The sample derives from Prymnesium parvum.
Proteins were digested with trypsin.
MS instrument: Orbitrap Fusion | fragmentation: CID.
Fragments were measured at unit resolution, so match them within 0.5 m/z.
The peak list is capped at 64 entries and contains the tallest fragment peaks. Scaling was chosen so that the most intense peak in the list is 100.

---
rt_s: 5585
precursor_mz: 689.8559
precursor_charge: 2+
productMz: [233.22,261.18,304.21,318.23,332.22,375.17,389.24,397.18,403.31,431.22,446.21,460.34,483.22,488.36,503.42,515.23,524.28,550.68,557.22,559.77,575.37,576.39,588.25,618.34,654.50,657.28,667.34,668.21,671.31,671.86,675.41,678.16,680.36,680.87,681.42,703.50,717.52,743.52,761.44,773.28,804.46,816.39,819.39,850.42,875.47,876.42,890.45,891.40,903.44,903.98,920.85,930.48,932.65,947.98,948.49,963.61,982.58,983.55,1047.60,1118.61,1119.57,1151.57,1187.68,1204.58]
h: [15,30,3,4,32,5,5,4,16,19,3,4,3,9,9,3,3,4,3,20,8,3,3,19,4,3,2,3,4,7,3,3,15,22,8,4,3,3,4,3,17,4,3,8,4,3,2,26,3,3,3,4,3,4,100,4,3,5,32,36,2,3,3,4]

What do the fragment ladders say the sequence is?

The precursor's neutral mass is 1377.697 Da, given m/z 689.8559 and charge 2+.

y ions, from the C-terminus, starting at water plus a proton (19.018):
y ion 389.24: +370.22 = unidentified residues
y ion 503.42: +114.18 = N
y ion 618.34: +114.92 = D
y ion 804.46: +186.12 = W
y ion 891.40: +86.94 = S
y ion 948.49: +57.09 = G
y ion 1047.60: +99.11 = V
y ion 1118.61: +71.01 = A
Interval from the last y ion to the full peptide (MH+): 260.09 = a mass that would fit E + M, or F + L/I, or L/I + M(+15.99), or P + Y

In the b series, reading runs from the N-terminus and begins at a proton (1.007):
b2 261.18: +260.17 = a mass that would fit E + M, or F + L/I, or L/I + M(+15.99), or P + Y
b3 332.22: +71.04 = A
b4 431.22: +99.00 = V
b5 488.36: +57.14 = G
b6 575.37: +87.01 = S
b7 761.44: +186.07 = W
b8 876.42: +114.98 = D
b ion 1204.58: +328.16 = unidentified residues
Step from the final b ion to the whole peptide (MH+ - H2O): 156.11 = R

Given the precursor mass, the b ion at 1204.58 and the y ion at 389.24 break bonds that are 214.11 apart: a mass that would fit D + V, or L/I + T

Combined: <gap 260.17>AVGSWDN<gap 214.11>R. These steps give only the mass of each gap.

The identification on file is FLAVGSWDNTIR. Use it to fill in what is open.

Gap 260.17 -> FL (260.152)
Gap 214.11 -> TI (214.132)
Whole peptide: calculated 1377.704 Da, measured 1377.697.

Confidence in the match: very strong, 99%
Marked peaks:
233.22 → a2
261.18 → b2
304.21 → a3
332.22 → b3
389.24 → y3
403.31 → a4
431.22 → b4
446.21 → y7(2+)
460.34 → a5
488.36 → b5
503.42 → y4
524.28 → y9(2+)
559.77 → y10(2+)
575.37 → b6
576.39 → b6 isotope
618.34 → y5
680.87 → parent-H2O(2+)
761.44 → b7
804.46 → y6
876.42 → b8
891.40 → y7
930.48 → y8-H2O
948.49 → y8
1047.60 → y9
1118.61 → y10
1119.57 → y10 isotope
1187.68 → b11-NH3
1204.58 → b11